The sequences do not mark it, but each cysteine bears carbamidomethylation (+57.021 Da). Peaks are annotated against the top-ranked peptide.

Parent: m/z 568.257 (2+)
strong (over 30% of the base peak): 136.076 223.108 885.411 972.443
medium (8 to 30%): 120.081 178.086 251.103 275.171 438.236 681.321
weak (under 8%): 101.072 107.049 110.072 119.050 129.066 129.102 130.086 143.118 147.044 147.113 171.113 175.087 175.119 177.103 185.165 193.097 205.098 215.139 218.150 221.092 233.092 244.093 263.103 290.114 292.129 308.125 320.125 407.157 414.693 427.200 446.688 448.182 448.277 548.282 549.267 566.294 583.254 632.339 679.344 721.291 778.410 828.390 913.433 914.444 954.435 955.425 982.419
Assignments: 147.113: y1+, 218.150: y2+, 275.171: y3+, 438.236: y4+, 566.294: y5+, 681.321: y6+, 828.390: y7+, 885.411: y8+, 972.443: y9+, 251.103: b2+, 308.125: b3+, 129.102: y1-H2O+, 130.086: y1-NH3+, 549.267: y5-NH3+, 954.435: y9-H2O+, 955.425: y9-NH3+, 233.092: b2-H2O+, 290.114: b3-H2O+, 223.108: a2+, 129.066: internal-GA, 177.103: internal-GF-CO, 193.097: internal-YG-CO, 205.098: internal-GF, 221.092: internal-YG, 244.093: internal-DQ, 263.103: internal-FD, 292.129: internal-QY, 320.125: internal-GFD, 407.157: internal-DQY, 448.182: internal-GFDQ, 101.072: immonium Q, 120.081: immonium F, 136.076: immonium Y
Top hit: YSGFDQYGAK - 99%
Modified residues: none
Chemical formula: C52H70N12O17
Monoisotopic mass: 1134.4982 Da
Bonds covered: 9 of 9

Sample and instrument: Species listed for the study: Homo sapiens and Burkholderia thailandensis. Recorded for this sample: extract: total lysate (input); fraction: gel band 9. The peptides result from digestion with trypsin. MS used: Q Exactive.